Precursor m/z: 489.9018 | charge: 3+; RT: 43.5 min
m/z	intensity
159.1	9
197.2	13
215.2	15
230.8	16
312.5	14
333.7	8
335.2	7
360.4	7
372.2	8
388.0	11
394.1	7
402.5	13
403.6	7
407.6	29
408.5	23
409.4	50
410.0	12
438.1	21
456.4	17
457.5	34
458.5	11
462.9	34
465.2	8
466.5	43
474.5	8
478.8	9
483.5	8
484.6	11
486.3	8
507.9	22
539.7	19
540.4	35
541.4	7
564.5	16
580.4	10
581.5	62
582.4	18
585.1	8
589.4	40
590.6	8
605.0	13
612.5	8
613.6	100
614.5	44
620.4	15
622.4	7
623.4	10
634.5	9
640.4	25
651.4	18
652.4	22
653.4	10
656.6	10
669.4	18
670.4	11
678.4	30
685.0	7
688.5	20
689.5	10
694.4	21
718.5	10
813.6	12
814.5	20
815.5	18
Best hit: EIPGSEGELM(ox)PHR (0.95)
Modifications: oxidation on M10; Precursor mass error: +0.8 ppm; Intensity explained: 21%; Bond coverage: 3 of 12; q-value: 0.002; Source protein: Histone-lysine N-methyltransferase, H3 lysine-36 specific (NSD1, Q96L73); Location: 1494-1506
Marked peaks: [(409.4, "y3"), (669.4, "y5"), (335.2, "y5++"), (613.6, "y11++"), (466.5, "b5-H2O"), (215.2, "a2"), (312.5, "y2 or a3")]

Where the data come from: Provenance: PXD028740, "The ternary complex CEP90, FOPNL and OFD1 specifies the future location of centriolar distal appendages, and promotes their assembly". Species of origin: Homo sapiens. Sample details: strain: HEK293 Flp-In T-REx; material: centrosome-nucleus complexes; extract: streptavidin pull-down (BioID). The protein sample was treated with trypsin for digestion. Mass spectrometer: Orbitrap Fusion. Fragmentation method: CID. Fragments were measured at unit resolution, so match them within 0.5 m/z.